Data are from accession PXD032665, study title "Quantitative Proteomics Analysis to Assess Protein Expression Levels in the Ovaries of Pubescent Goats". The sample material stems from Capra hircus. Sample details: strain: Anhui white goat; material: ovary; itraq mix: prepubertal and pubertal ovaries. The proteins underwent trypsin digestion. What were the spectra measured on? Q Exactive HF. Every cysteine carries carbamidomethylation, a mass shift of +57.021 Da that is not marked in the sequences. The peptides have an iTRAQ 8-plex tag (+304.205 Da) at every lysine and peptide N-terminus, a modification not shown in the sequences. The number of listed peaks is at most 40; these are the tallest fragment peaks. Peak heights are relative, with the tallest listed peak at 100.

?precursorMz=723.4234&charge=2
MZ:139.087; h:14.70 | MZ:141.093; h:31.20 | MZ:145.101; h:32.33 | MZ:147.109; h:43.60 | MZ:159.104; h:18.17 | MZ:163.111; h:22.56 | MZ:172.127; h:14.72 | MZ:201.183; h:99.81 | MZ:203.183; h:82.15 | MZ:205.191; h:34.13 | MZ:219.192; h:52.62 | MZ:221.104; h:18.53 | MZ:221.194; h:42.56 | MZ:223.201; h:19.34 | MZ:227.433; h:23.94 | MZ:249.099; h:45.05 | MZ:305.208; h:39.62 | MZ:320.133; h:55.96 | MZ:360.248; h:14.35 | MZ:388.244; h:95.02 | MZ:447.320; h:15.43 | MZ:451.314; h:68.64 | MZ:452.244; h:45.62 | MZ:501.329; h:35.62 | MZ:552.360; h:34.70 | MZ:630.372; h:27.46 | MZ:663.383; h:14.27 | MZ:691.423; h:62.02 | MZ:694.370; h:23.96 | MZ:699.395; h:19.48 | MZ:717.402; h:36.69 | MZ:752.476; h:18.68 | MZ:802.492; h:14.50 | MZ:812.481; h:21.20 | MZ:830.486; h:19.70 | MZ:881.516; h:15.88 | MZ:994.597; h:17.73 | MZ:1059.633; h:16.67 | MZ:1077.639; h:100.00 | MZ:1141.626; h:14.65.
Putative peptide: M[+15.9949]IESLTK
Confidence in the match: near certain
Alternative assignments: none in contention
Molecular formula: C49[13C]14H112N14[15N]2O19S
Monoisotopic mass: 1444.8421 Da
Intensity explained: 31%
Bonds covered: 5 of 6
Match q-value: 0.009
From protein: RuvB-like helicase (RUVBL2, A0A8C2XW35)
Fragment assignments: 305.208 -> intact tag, 451.314 -> y1, 452.244 -> b1, 501.329 -> b2-CH4SO, 552.360 -> y2, 630.372 -> b3-CH4SO, 691.423 -> parent-CH4SO²⁺, 694.370 -> b3, 717.402 -> b4-CH4SO, 752.476 -> y4, 830.486 -> b5-CH4SO, 881.516 -> y5, 994.597 -> y6